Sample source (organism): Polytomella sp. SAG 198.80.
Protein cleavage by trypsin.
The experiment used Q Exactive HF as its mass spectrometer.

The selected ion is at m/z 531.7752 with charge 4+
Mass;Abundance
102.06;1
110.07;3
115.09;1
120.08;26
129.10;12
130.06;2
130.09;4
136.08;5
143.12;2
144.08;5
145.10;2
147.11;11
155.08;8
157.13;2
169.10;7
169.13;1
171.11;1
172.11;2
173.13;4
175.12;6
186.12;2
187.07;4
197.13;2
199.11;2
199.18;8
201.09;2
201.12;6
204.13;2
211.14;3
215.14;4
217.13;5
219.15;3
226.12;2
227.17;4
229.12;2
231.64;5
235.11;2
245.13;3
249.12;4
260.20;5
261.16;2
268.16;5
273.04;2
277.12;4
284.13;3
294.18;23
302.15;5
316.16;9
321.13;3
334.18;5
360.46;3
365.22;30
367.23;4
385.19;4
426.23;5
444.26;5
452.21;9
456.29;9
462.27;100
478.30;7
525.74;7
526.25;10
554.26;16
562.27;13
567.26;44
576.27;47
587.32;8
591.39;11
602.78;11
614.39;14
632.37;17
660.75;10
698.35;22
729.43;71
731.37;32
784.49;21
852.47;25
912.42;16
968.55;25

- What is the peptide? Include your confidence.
  KDDFKDPGFTPFPGIPAFK, probability 99%

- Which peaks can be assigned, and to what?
  y4+ (462.27), y7+ (729.43), b10++ (576.27), b10-H2O++ (567.26), y3+ (365.22), imm(F) (120.08), y2+ (294.18), y6+ (632.37), y1-H2O+ (129.10), y1+ (147.11), b8++ (452.21), int. PAF (316.16), int. PG (155.08), int. PA (169.10), b9++ (525.74), y4++ (231.64), y4-H2O+ (444.26), int. PGI (268.16), int. PF-CO (217.13), y1-NH3+ (130.09), int. FT (249.12), int. PF (245.13), b2-H2O+ (226.12), int. GI-CO (143.12), int. TP (199.11), int. GI (171.11)

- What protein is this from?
  Cytosol aminopeptidase domain-containing protein (PPAR00522_LOCUS12525, A0A7S0V3D5, Polytomella parva), residues 200 to 218.

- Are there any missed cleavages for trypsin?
  2 skipped, after K1 and K5.

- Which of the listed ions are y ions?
  y1, y2, y3, y4, y6 and y7.

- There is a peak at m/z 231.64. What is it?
  It is y4++ at m/z 231.64: the last 4 residues (PAFK), charge 2+.